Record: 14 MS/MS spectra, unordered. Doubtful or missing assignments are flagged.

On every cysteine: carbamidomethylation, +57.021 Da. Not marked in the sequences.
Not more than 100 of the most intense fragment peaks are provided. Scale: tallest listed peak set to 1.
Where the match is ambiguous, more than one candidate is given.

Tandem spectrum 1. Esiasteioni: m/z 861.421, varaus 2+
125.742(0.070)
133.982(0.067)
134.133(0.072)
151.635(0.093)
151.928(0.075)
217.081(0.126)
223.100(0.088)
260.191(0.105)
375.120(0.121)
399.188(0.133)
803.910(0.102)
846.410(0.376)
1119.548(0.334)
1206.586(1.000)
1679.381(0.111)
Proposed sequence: TDLSVSSSVGSQTNSPR
Chance of being right: 90%
Also possible: n/a
Organism: Trichoplusia ni; Order not fixed by the main ion series: T1-D2, L3-V5, S7-V9, G10-R17
Explained peaks: 846.410 (y8), 1119.548 (y11 +SSV), 1206.586 (y12 +S), 217.081 (b2 +TD), 399.188 (b4-H2O)

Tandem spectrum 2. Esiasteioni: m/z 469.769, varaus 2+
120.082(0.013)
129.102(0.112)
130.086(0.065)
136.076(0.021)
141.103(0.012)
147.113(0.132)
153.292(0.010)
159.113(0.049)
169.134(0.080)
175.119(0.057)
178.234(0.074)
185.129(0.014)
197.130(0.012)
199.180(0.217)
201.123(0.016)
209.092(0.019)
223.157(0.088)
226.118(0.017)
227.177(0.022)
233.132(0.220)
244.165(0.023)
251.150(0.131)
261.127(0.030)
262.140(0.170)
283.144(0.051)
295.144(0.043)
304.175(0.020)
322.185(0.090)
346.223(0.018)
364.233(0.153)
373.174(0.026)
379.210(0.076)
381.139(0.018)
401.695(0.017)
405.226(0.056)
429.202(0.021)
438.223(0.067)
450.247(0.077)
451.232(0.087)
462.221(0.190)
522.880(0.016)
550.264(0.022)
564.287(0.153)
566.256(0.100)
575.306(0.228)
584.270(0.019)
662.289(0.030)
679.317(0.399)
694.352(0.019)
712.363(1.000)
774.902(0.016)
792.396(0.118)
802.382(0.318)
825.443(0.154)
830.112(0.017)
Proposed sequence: LIHLAEDK
Chance of being right: 95%
Also possible: n/a
Organism: Trichoplusia ni; Order not fixed by the main ion series: A5-E6
Explained peaks: 147.113 (y1 +K), 262.140 (y2 +D), 462.221 (y4 +AE), 575.306 (y5 +L), 712.363 (y6 +H), 825.443 (y7 +I), 227.177 (b2 +LI), 364.233 (b3 +H), 129.102 (y1-H2O), 130.086 (y1-NH3), 373.174 (y3-H2O), 694.352 (y6-H2O), 346.223 (b3-H2O), 199.180 (a2), 185.129 (int(LA)), 223.157 (int(IH-CO)), 251.150 (int(IH)), 429.202 (int(LAED)), 451.232 (int(HLAE))

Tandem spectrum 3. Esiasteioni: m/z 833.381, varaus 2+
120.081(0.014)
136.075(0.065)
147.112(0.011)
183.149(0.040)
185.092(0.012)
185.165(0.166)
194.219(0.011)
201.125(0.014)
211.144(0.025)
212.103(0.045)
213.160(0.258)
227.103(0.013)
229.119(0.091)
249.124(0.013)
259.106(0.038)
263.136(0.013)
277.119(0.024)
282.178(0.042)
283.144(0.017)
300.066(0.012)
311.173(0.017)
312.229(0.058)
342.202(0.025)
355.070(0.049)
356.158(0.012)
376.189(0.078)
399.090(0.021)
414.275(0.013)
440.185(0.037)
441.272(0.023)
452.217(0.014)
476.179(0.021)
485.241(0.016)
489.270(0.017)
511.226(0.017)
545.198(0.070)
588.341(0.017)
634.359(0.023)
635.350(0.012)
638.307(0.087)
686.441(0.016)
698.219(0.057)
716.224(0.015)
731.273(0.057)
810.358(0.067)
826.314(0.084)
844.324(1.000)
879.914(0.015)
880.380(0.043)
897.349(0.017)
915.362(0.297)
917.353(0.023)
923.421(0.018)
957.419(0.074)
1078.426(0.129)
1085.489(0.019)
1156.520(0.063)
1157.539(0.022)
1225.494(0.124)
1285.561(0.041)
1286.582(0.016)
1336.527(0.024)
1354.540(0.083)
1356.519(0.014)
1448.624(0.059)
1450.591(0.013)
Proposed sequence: unassigned

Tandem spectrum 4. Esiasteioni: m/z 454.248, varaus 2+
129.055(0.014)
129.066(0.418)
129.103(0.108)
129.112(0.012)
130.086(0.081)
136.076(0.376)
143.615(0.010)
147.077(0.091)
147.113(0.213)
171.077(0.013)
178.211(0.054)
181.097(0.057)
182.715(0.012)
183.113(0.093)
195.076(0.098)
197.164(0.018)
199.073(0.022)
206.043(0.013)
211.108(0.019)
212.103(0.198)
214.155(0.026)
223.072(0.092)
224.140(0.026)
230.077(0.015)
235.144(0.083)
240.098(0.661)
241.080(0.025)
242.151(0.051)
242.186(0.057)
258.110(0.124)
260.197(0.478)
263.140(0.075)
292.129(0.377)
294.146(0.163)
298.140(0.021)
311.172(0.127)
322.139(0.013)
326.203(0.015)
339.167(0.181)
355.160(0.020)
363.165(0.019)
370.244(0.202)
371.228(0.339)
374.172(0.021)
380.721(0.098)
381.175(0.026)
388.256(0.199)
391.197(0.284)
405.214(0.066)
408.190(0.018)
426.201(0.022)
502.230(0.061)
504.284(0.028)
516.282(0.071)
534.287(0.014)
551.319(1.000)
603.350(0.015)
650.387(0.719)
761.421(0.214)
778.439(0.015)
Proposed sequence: EQVYQLK
Chance of being right: 98%
Also possible: n/a
Organism: Trichoplusia ni; Order not fixed by the main ion series: none
Explained peaks: 147.113 (y1 +K), 260.197 (y2 +L), 388.256 (y3 +Q), 551.319 (y4 +Y), 650.387 (y5 +V), 778.439 (y6 +Q), 258.110 (b2 +EQ), 129.103 (y1-H2O), 130.086 (y1-NH3), 242.186 (y2-H2O), 370.244 (y3-H2O), 371.228 (y3-NH3), 534.287 (y4-NH3), 761.421 (y6-NH3), 240.098 (b2-H2O), 241.080 (b2-NH3), 339.167 (b3-H2O), 502.230 (b4-H2O), 214.155 (int(QL-CO)), 235.144 (int(VY-CO)), 242.151 (int(QL)), 263.140 (int(VY)), 292.129 (int(YQ)), 391.197 (int(QVY)), 405.214 (int(YQL)), 504.284 (int(VYQL)), 136.076 (imm Y)

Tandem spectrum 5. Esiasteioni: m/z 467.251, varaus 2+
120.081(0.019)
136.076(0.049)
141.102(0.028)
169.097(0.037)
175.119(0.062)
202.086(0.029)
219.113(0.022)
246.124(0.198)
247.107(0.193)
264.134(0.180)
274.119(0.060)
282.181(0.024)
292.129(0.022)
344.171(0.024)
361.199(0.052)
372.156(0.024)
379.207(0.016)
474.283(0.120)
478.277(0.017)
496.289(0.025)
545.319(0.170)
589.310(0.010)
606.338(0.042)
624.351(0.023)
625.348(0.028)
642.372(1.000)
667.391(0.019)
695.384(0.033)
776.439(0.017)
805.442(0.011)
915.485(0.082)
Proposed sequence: QYPALWR
Chance of being right: 99%
Also possible: n/a
Order not fixed by the main ion series: none
Explained peaks: 175.119 (y1 +R), 361.199 (y2 +W), 474.283 (y3 +L), 545.319 (y4 +A), 642.372 (y5 +P), 805.442 (y6 +Y), 292.129 (b2 +QY), 344.171 (y2-NH3), 625.348 (y5-NH3), 274.119 (b2-H2O), 372.156 (b3-NH3), 264.134 (a2), 141.102 (int(PA-CO)), 169.097 (int(PA)), 282.181 (int(PAL)), 136.076 (imm Y)

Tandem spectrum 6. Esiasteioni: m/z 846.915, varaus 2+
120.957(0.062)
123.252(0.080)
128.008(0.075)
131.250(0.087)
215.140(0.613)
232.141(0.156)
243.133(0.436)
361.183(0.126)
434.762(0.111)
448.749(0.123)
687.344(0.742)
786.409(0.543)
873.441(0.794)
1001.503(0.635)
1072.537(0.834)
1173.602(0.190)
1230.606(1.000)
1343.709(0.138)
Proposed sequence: no confident match

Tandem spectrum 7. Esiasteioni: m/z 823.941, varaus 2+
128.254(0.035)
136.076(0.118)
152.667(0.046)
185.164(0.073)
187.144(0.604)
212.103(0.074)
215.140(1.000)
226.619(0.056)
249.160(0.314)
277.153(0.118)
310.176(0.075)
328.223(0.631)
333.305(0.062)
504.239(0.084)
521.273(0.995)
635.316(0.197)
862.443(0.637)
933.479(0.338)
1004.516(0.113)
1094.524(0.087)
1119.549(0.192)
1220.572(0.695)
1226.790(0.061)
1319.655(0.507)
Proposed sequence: none found

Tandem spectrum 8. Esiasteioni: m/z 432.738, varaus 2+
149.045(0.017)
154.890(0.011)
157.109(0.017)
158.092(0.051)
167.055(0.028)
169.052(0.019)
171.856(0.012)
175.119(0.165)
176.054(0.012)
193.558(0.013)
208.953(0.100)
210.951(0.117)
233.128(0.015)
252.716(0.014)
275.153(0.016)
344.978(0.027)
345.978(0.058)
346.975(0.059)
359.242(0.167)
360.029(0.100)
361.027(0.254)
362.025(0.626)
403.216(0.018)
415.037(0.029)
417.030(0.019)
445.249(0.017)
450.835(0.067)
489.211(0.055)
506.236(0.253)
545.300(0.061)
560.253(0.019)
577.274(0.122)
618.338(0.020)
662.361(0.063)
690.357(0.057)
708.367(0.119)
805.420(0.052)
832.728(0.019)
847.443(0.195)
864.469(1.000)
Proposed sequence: RYADAIR
Chance of being right: 80%
Also possible: anything else 20%
Explained peaks: 175.119 (y1 +R), 359.242 (y3 +AI), 545.300 (y5 +AD), 708.367 (y6 +Y), 506.236 (b4), 577.274 (b5 +A), 690.357 (b6 +I), 157.109 (y1-H2O), 158.092 (y1-NH3), 489.211 (b4-NH3), 662.361 (a6), 864.469 (parent)

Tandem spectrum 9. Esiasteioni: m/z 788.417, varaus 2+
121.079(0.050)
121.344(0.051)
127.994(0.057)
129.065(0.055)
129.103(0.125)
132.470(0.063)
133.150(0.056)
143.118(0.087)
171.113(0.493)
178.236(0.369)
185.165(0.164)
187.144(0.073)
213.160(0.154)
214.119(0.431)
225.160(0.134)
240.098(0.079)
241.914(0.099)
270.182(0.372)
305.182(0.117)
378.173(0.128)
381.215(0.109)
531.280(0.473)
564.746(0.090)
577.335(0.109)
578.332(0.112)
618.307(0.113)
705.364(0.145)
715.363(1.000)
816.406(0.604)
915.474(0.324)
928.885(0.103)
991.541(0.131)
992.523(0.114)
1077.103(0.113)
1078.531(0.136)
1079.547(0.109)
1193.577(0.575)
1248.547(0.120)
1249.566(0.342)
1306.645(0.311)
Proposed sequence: no reliable match

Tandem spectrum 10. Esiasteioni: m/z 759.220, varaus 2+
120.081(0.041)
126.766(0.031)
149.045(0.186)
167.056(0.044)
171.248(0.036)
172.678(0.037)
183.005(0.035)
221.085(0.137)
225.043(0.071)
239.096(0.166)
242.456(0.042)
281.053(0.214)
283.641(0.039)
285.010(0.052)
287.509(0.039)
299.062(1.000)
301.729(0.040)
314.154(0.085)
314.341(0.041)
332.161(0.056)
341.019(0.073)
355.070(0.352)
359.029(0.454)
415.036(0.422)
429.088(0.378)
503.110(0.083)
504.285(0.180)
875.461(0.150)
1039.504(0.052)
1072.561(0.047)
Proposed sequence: unassigned

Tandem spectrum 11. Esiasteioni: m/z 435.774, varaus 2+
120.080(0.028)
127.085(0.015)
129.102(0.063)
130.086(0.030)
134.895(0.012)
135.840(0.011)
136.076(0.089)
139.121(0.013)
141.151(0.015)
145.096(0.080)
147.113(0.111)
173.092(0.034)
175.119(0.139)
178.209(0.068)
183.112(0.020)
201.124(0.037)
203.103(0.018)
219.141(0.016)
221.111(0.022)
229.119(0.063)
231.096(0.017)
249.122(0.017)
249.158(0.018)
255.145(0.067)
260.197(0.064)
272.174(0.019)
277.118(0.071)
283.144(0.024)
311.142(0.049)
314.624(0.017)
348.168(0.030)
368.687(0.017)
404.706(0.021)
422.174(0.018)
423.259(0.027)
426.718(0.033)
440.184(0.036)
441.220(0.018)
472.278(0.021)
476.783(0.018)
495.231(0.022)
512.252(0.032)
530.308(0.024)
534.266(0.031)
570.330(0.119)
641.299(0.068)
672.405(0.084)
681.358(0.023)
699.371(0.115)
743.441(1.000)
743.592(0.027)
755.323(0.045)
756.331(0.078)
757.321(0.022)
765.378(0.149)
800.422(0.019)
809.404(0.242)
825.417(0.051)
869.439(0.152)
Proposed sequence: unidentified

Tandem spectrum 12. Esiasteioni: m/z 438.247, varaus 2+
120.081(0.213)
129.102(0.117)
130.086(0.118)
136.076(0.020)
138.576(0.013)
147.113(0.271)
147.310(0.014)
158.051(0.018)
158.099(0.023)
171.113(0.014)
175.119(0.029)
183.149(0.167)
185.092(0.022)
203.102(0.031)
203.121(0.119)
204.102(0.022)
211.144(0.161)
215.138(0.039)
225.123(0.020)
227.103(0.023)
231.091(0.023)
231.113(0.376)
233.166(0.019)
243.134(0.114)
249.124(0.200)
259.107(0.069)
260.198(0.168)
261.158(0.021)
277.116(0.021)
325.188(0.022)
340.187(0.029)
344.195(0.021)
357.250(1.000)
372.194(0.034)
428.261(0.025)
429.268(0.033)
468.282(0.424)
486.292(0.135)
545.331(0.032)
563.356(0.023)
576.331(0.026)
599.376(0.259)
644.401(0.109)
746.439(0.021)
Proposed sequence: EFLEPLK
Chance of being right: 95%
Also possible: n/a
Organism: Spodoptera frugiperda; Order not fixed by the main ion series: none
Explained peaks: 147.113 (y1 +K), 260.198 (y2 +L), 357.250 (y3 +P), 486.292 (y4 +E), 599.376 (y5 +L), 746.439 (y6 +F), 277.116 (b2 +EF), 129.102 (y1-H2O), 130.086 (y1-NH3), 468.282 (y4-H2O), 259.107 (b2-H2O), 372.194 (b3-H2O), 249.124 (a2), 183.149 (int(PL-CO)), 211.144 (int(PL)), 215.138 (int(LE-CO)), 225.123 (int(LE-H2O)), 227.103 (int(EP)), 233.166 (int(FL-CO)), 243.134 (int(LE)), 261.158 (int(FL)), 340.187 (int(LEP)), 120.081 (imm F)

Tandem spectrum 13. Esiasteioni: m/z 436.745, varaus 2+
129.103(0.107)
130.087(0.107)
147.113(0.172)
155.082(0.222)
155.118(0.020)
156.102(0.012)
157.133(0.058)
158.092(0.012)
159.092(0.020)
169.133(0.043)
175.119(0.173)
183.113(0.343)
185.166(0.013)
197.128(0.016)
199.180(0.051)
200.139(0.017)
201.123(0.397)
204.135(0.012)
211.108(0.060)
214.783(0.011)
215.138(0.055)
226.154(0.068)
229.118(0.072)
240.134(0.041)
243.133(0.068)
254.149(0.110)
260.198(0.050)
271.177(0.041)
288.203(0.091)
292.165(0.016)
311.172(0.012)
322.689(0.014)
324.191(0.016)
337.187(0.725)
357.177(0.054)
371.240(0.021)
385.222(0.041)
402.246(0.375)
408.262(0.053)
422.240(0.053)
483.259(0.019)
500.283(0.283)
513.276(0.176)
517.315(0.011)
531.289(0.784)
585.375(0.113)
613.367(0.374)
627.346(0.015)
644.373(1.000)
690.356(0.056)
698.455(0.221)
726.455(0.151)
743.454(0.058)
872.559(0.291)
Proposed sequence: EVLENLR
Chance of being right: 98%
Also possible: n/a
Organism: Trichoplusia ni; Order not fixed by the main ion series: E1-V2
Explained peaks: 175.119 (y1 +R), 288.203 (y2 +L), 402.246 (y3 +N), 531.289 (y4 +E), 644.373 (y5 +L), 322.689 (y5²⁺), 229.118 (b2 +EV), 158.092 (y1-NH3), 271.177 (y2-NH3), 385.222 (y3-NH3), 513.276 (y4-H2O), 627.346 (y5-NH3), 211.108 (b2-H2O), 324.191 (b3-H2O), 201.123 (a2), 215.138 (int(LE-CO)), 243.133 (int(LE)), 357.177 (int(LEN))

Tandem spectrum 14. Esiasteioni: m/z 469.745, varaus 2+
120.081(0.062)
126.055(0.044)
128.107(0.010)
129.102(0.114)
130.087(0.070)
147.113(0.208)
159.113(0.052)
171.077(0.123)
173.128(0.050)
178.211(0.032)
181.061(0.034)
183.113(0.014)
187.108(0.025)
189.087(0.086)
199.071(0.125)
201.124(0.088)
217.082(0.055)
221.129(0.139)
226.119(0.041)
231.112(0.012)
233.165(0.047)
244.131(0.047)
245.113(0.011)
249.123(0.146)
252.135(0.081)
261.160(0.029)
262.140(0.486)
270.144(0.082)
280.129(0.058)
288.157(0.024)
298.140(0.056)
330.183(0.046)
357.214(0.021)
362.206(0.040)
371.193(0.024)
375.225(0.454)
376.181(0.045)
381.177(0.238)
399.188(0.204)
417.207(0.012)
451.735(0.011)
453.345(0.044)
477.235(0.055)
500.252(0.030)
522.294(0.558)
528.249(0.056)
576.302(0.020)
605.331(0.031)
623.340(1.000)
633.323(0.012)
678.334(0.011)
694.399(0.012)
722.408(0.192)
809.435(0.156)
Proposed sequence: ESVTFLDK
Chance of being right: 99%
Also possible: n/a
Order not fixed by the main ion series: none
Explained peaks: 147.113 (y1 +K), 262.140 (y2 +D), 375.225 (y3 +L), 522.294 (y4 +F), 623.340 (y5 +T), 722.408 (y6 +V), 809.435 (y7 +S), 217.082 (b2 +ES), 129.102 (y1-H2O), 130.087 (y1-NH3), 244.131 (y2-H2O), 245.113 (y2-NH3), 357.214 (y3-H2O), 605.331 (y5-H2O), 199.071 (b2-H2O), 298.140 (b3-H2O), 399.188 (b4-H2O), 189.087 (a2), 288.157 (a3), 159.113 (int(SV-CO)), 173.128 (int(VT-CO)), 183.113 (int(VT-H2O)), 187.108 (int(SV)), 201.124 (int(VT)), 221.129 (int(TF-CO)), 231.112 (int(TF-H2O)), 233.165 (int(FL-CO)), 249.123 (int(TF)), 261.160 (int(FL)), 362.206 (int(TFL)), 477.235 (int(TFLD)), 120.081 (imm F)

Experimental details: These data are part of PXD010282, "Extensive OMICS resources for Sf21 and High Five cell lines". The study's record names Spodoptera frugiperda and Trichoplusia ni. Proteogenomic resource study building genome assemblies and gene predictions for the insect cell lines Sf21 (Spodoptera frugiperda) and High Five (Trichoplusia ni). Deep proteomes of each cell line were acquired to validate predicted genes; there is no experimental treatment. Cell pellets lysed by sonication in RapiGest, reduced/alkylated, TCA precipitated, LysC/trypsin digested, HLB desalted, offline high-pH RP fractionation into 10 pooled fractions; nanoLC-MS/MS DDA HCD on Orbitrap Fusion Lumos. Protease used: trypsin. These are deconvoluted peaks, so an ion of higher charge, the precursor included, can appear at its 1+ m/z.